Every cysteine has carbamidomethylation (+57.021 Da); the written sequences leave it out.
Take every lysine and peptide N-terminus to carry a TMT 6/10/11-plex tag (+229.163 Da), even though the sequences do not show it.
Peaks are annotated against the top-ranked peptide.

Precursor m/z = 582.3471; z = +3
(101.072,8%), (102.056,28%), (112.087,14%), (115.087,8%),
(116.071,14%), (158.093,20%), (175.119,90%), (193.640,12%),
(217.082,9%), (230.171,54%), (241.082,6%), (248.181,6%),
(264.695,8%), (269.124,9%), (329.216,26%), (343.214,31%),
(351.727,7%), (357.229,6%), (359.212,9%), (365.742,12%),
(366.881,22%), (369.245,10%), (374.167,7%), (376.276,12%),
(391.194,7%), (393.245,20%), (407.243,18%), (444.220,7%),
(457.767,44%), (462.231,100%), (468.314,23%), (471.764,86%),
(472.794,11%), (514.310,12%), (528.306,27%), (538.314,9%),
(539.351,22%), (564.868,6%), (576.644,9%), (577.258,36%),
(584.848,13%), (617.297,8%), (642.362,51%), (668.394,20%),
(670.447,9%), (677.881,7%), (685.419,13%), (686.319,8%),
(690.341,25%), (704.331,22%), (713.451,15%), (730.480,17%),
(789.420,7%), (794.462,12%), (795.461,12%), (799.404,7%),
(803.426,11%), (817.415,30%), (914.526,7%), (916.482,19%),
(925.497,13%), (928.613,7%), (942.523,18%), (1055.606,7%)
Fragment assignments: 175.119 y1 +R, 730.480 y4 +PTK, 365.742 y4++, 928.613 y6 +VV, 564.868 y8++ +SL, 359.212 b1 +E, 617.297 b3 +EE, 704.331 b4 +S, 817.415 b5 +L, 916.482 b6 +V, 158.093 y1-NH3, 713.451 y4-NH3, 357.229 y4-NH3++, 686.319 b4-H2O, 799.404 b5-H2O, 789.420 a5, 102.056 immonium E, 112.087 immonium R-NH3, 230.171 cleaved tag
Possible sequences:
  EEESLVVPTKR (0.99)
Theoretical neutral mass: 1744.0136 Da
Mass error: +3.3 ppm
Matched intensity: 31%
Bonds covered: 7 of 10
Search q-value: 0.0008
Another precursor seems to contribute: RVAEQELLDASER, 3+, precursor 582.32. Ions: 391.194 y3, 462.231 y4, 577.258 y5, 685.419 b4, 690.341 y6, 803.426 y7, 942.523 b6, 1055.606 b7

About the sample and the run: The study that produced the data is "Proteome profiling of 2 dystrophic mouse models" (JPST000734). Organism(s): Mus musculus. Experimental condition: strain: C57BL/6 background; material: tibialis anterior muscle; health: mixed: healthy and Duchenne muscular dystrophy models; time: 16 weeks of age; multiplexed genotypes: wild type, mdx, mdx52 (3 mice each); fraction: IEF fraction 70. The peptides result from digestion with trypsin. Instrument and fragmentation method: Q Exactive, HCD.